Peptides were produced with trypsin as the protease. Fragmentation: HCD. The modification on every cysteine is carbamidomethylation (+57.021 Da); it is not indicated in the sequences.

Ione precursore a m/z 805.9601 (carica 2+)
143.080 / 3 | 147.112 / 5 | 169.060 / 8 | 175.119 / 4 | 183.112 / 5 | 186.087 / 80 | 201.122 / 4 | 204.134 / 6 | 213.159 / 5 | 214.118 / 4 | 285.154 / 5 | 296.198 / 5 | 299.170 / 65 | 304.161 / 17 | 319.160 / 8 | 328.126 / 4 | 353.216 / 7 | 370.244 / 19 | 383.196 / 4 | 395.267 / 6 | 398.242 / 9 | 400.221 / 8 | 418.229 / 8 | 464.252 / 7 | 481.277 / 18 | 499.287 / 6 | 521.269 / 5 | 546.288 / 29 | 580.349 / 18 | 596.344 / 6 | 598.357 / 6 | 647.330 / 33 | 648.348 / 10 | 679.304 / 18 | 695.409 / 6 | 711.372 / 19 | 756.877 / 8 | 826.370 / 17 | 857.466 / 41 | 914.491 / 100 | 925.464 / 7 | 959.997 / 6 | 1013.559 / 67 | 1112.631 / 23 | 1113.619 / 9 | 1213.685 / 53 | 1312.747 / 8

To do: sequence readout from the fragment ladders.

At charge 2+, a precursor m/z of 805.9601 gives a neutral mass of 1609.906 Da.

y series | from C-terminus | start H2O + H+ (19.018):
y1 147.112: +128.094 = K
y2 204.134: +57.022 = G
y3 319.160: +115.026 = D
y4 418.229: +99.069 = V
y? 546.288: +128.059 = perhaps Q, or A + G (order unknown)
y? 647.330: +101.042 = T
y? 857.466: +210.136 = perhaps L/I + P (order unknown)
y? 914.491: +57.025 = G
y? 1013.559: +99.068 = V
y? 1112.631: +99.072 = V
y? 1213.685: +101.054 = T
y? 1312.747: +99.062 = V
MH+ exceeds the last y ion by 298.17, corresponding to an unresolved gap

The b-ion series, read from the N-terminus, with a start of 1.007 (one proton):
b2 186.087: +185.080 = perhaps A + N, or G + Q (order unknown)
b3 299.170: +113.083 = L/I
b4 398.242: +99.072 = V
b5 499.287: +101.045 = T
b6 598.357: +99.070 = V

Result: <185.080>LVTVVG<210.136>T<128.059>VDGK, incomplete where a mass is shown. L = Leu or Ile.

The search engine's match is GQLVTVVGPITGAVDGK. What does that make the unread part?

GQ accounts for the 185.080 gap (calc. 185.080).
PI accounts for the 210.136 gap (calc. 210.137).
GA accounts for the 128.059 gap (calc. 128.059).
Peptide mass: 1609.904 Da (calculated).

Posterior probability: 99%
Identified fragments: {"147.112": "y1", "169.060": "b2-NH3", "183.112": "VT-H2O internal", "186.087": "b2", "201.122": "VT internal", "204.134": "y2", "213.159": "LV internal", "299.170": "b3", "319.160": "y3", "353.216": "VVGP internal", "370.244": "a4", "398.242": "b4", "400.221": "y4-H2O", "418.229": "y4", "481.277": "b5-H2O", "499.287": "b5", "546.288": "y6", "580.349": "b6-H2O", "598.357": "b6", "647.330": "y7", "857.466": "y9", "914.491": "y10", "1013.559": "y11", "1112.631": "y12", "1213.685": "y13", "1312.747": "y14"}